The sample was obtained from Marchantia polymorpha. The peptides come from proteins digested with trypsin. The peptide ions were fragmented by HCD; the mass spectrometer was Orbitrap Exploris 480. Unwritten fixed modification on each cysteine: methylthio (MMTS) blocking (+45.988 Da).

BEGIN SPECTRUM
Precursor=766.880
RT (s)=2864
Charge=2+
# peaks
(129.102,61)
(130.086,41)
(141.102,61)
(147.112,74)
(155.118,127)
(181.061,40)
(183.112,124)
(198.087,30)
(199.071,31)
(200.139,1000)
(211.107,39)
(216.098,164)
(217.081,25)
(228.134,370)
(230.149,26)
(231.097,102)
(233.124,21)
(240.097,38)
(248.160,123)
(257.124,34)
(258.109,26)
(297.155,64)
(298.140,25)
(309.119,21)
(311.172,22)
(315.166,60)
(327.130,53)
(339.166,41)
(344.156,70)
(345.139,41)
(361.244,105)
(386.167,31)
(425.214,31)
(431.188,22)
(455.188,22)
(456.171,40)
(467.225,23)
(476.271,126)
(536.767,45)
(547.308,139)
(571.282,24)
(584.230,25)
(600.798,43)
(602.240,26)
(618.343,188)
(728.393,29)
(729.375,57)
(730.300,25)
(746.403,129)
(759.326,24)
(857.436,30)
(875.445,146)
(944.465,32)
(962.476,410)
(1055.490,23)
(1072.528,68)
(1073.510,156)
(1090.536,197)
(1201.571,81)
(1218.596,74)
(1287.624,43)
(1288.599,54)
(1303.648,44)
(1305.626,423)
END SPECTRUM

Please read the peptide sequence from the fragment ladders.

The 2+ precursor at m/z 766.880 corresponds to a neutral mass of 1531.745 Da.

The y ions, taken from the C-terminus, build up from water plus a proton (19.018):
y1 147.112: +128.094 = K
y2 248.160: +101.048 = T
y3 361.244: +113.084 = L/I
y4 476.271: +115.027 = D
y5 547.308: +71.037 = A
y6 618.343: +71.035 = A
y7 746.403: +128.060 = Q
y8 875.445: +129.042 = E
y9 962.476: +87.031 = S
y10 1090.536: +128.060 = Q
y11 1218.596: +128.060 = Q
y12 1305.626: +87.030 = S
MH+ minus the last y ion: 227.13 = tentatively A + R, or L/I + N, or Q + V, order unknown

b series, reading in from the N-terminus, initial value a proton (1.007):
b2 228.134: +227.127 = tentatively A + R, or L/I + N, or Q + V, order unknown
b3 315.166: +87.032 = S
b5 571.282: +256.116 = a mass that would fit Q + Q

Putting the steps together: {227.127}SQQSEQAADLTK. This is not a full sequence. I and L are not distinguished.

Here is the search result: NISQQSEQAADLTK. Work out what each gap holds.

- NI: calculated 227.127, observed 227.127
The peptide's calculated mass is 1531.748 Da.

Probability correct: 0.99
Peak identities: [(147.112, "y1"), (248.160, "y2"), (361.244, "y3"), (476.271, "y4"), (547.308, "y5"), (618.343, "y6"), (746.403, "y7"), (875.445, "y8"), (962.476, "y9"), (1090.536, "y10"), (1218.596, "y11"), (1305.626, "y12"), (228.134, "b2"), (315.166, "b3"), (571.282, "b5"), (129.102, "y1-H2O"), (130.086, "y1-NH3"), (230.149, "y2-H2O"), (728.393, "y7-H2O"), (729.375, "y7-NH3"), (857.436, "y8-H2O"), (944.465, "y9-H2O"), (1072.528, "y10-H2O"), (1073.510, "y10-NH3"), (536.767, "y10-H2O++"), (1201.571, "y11-NH3"), (600.798, "y11-H2O++"), (1287.624, "y12-H2O"), (1288.599, "y12-NH3"), (211.107, "b2-NH3"), (297.155, "b3-H2O"), (298.140, "b3-NH3"), (425.214, "b4-H2O"), (200.139, "a2"), (198.087, "SQ-H2O internal"), (199.071, "SE-H2O internal"), (216.098, "SQ internal"), (217.081, "SE internal"), (240.097, "EQ-H2O internal"), (257.124, "QQ internal"), (258.109, "EQ internal"), (327.130, "QSE-H2O internal"), (344.156, "SQQ internal"), (345.139, "QSE internal"), (386.167, "QAAD internal"), (431.188, "SQQS internal")]